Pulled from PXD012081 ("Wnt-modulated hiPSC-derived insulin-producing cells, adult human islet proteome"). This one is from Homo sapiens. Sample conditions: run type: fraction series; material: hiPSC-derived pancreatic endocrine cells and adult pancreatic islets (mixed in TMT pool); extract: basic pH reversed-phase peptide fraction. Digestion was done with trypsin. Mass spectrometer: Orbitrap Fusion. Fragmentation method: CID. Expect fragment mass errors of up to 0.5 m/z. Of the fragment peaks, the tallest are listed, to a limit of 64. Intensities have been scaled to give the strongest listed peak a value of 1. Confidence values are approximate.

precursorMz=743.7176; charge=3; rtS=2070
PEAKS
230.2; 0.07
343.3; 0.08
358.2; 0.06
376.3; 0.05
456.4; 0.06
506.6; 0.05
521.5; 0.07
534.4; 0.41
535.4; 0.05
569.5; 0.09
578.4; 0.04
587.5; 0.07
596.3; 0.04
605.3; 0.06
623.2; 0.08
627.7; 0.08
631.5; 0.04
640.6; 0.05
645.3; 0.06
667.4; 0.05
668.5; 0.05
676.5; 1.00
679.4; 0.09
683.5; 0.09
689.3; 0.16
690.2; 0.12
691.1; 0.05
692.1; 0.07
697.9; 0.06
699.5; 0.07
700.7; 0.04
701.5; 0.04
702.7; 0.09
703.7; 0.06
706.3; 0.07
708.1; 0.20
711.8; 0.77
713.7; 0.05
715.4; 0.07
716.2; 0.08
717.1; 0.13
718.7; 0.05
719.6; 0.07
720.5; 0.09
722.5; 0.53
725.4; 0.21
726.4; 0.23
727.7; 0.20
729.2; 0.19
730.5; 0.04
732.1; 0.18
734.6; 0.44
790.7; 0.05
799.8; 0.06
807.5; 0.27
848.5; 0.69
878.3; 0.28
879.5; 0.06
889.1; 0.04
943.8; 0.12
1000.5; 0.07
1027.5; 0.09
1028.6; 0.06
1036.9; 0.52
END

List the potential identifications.
[+229.1629]-LYVSDREGSDATGDGTK[+229.1629]
Match confidence: 99%

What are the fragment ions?
ion	m/z
b1	343.3
y1	376.3
y3	534.4
y3 iso1	535.4
y10++	569.5
b3-H2O	587.5
b3	605.3
y4-H2O	631.5
b10++	676.5
y5-NH3	689.3
y5	706.3
y12++ or b11++	711.8
y6 or b5	807.5
b14++	848.5
y16++	943.8

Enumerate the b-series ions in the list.
b1, b3, b10 and b14.

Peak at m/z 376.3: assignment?
The ion observed at m/z 376.3 is y1. It represents the last residue (K), charge 1+.

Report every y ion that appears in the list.
y1, y3, y5, y10 and y16.